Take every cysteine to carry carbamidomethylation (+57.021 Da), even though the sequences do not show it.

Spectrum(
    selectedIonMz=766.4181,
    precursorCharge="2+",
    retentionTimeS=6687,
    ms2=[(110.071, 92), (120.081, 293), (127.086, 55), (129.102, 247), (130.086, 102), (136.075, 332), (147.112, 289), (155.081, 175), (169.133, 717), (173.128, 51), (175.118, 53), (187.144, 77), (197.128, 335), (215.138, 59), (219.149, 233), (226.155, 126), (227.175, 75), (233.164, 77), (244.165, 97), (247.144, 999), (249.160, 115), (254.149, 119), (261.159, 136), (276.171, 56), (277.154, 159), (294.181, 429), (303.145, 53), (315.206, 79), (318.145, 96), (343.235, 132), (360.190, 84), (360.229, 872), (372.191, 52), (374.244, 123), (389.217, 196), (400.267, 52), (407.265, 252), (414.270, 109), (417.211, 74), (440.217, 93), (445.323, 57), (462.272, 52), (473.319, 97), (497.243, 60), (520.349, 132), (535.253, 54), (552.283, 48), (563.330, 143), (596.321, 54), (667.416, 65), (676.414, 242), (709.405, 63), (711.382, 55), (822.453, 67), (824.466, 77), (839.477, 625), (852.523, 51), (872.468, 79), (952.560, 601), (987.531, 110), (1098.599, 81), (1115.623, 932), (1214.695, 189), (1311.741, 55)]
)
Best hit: YGPVYLYLYRPK (99%)
Chemical formula: C77H110N16O17 | Calculated monoisotopic mass: 1530.8235 Da | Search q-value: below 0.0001 | From protein: DUF3800 domain-containing protein (G4LX23) | Taxon: Schistosoma mansoni | Order not fixed by the main ion series: Y1-G2
Explained peaks: y1-H2O (129.102); y1-NH3 (130.086); Imm-Y (136.075); y1 (147.112); y2-H2O (226.155); y2 (244.165); internal GPV (254.149); b3 (318.145); internal PVY (360.190); a4 (389.217); y3 (400.267); b4 (417.211); internal YLY (440.217); y4 (563.330); internal YLYR (596.321); y5 (676.414); y6-NH3 (822.453); y6 (839.477); y7 (952.560); y8-NH3 (1098.599); y8 (1115.623); y9 (1214.695); y10 (1311.741)

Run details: Species of origin: Schistosoma mansoni. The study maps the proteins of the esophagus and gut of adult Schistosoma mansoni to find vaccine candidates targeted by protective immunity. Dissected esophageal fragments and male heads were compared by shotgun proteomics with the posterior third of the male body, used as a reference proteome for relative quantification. The sample: material: male head; time: adult, 45 days after mouse infection; sex: male. The sample was digested using trypsin.